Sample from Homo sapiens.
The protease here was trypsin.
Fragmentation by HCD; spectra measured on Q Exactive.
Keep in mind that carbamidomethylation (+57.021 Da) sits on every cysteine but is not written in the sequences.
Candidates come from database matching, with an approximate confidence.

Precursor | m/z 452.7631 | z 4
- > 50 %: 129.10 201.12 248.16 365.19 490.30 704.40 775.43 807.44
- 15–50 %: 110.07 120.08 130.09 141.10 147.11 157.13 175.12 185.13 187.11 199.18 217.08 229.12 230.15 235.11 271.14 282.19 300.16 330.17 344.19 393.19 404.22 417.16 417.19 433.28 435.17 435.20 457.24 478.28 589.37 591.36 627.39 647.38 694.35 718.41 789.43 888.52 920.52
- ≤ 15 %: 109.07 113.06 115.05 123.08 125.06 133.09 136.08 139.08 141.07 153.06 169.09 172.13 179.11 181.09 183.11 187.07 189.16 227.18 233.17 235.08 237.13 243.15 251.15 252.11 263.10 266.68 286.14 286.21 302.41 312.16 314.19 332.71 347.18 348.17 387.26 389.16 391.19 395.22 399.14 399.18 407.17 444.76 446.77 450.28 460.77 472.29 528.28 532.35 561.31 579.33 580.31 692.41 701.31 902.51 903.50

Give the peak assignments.
y1 147.11, y2 248.16, y3 490.30, y4 589.37, y5 704.40, y6 775.43, y7 888.52, y7++ 444.76, b3 365.19, b4 478.28, b5 591.36, b6 692.41, b7 807.44, b7++ 404.22, b8 920.52, b8++ 460.77, y1-H2O 129.10, y1-NH3 130.09, y2-H2O 230.15, y3-H2O 472.29, b3-H2O 347.18, b3-NH3 348.17, b7-H2O 789.43, b7-H2O++ 395.22, b8-H2O 902.51, b8-NH3 903.50, a4 450.28, int(LA-CO) 157.13, int(LA) 185.13, int(AD) 187.07, int(LL-CO) 199.18, int(DI-CO) 201.12, int(TD) 217.08, int(LL) 227.18, int(DI) 229.12, int(HL) 251.15, int(NH) 252.11, int(ADV) 286.14, int(LAD) 300.16, int(LTD-H2O) 312.16, int(LTD) 330.17, int(K[+114.0429]T) 344.19, int(DVK[+114.0429]) 457.24, int(ADVK[+114.0429]) 528.28, imm H 110.07

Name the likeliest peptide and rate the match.
LNHLLTDILADVK[+114.0429]TK (99%)